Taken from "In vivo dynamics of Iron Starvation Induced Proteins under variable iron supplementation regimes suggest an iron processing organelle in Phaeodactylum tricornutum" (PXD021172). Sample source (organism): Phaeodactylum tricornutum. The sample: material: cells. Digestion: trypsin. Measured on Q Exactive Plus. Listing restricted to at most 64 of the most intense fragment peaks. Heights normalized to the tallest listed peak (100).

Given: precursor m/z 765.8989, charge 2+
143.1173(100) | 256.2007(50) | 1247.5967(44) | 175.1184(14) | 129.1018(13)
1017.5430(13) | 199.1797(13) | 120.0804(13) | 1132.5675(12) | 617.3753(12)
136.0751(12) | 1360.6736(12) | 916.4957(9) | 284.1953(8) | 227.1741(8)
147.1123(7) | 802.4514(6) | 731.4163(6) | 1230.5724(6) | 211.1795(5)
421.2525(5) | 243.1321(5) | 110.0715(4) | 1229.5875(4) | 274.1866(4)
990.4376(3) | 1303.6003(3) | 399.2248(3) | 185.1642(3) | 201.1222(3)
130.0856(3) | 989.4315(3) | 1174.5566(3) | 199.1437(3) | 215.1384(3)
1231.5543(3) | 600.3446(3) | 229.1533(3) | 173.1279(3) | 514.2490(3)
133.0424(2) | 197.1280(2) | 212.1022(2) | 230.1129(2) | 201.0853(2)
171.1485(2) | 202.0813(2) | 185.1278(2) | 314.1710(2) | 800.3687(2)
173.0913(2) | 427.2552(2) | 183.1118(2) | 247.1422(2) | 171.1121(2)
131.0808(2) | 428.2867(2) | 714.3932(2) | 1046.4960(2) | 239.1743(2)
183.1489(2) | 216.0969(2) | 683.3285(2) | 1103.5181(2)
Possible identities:
* [+57.0215]-IIDDTNANPVFVR (0.75)
Explained peaks:
mz,ion
120.0804,immonium F
143.1173,a1
171.1121,b1
175.1184,y1
197.1280,internal-PV
212.1022,internal-NP
216.0969,internal-TN
247.1422,internal-VF
256.2007,a2
274.1866,y2
284.1953,b2
399.2248,b3
421.2525,y3
514.2490,b4
600.3446,y5-NH3
617.3753,y5
714.3932,y6-NH3
731.4163,y6
800.3687,b7
802.4514,y7
916.4957,y8
1017.5430,y9
1132.5675,y10
1229.5875,y11-H2O
1230.5724,y11-NH3
1247.5967,y11
1360.6736,y12